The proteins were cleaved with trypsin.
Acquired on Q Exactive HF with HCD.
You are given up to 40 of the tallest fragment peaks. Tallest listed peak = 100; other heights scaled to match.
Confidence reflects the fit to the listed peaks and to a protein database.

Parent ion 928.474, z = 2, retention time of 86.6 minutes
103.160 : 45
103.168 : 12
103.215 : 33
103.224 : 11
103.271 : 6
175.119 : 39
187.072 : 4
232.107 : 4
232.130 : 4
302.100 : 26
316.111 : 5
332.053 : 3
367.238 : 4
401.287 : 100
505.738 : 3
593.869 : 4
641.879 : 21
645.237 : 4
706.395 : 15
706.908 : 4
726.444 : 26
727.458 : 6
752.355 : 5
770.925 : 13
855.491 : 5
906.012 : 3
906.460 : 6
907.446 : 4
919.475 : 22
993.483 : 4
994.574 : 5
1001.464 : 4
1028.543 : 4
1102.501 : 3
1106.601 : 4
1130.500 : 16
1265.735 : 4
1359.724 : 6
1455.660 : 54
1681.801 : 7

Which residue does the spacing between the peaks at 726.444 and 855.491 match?
The spacing comes out at 129.047. That corresponds to glutamate (E), residue mass 129.043.

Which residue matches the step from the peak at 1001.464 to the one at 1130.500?
The gap amounts to 129.036; the matching residue is glutamate (E) at residue mass 129.043.

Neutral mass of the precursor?
(m/z − 1.00728) × 2 = 1854.933 Da.

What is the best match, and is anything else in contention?
(+42.01)-SGEEEATVREPLDLIR
Probability: 99%
Alternatives: none

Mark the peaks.
mz,ion
401.29,y3
1455.66,b13
175.12,y1
726.44,y6
919.48,precursor-H2O^2+
641.88,y11^2+
1130.50,b10
706.40,y12^2+
770.93,y13^2+
1681.80,b15
994.57,y8-NH3
316.11,b3
855.49,y7
1265.74,y11-NH3
1001.46,b9
187.07,b2
645.24,b6
1102.50,a10

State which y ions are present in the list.
y1, y3, y6, y7, y11, y12 and y13.

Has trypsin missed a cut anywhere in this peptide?
1, after R9.

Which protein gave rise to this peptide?
Sm-like protein LSM3B (LSM3B, Q9C6K5), residues 2 to 17 (not unique: other genes encoding it, 1).

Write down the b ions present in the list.
b2, b3, b6, b9, b10, b13 and b15.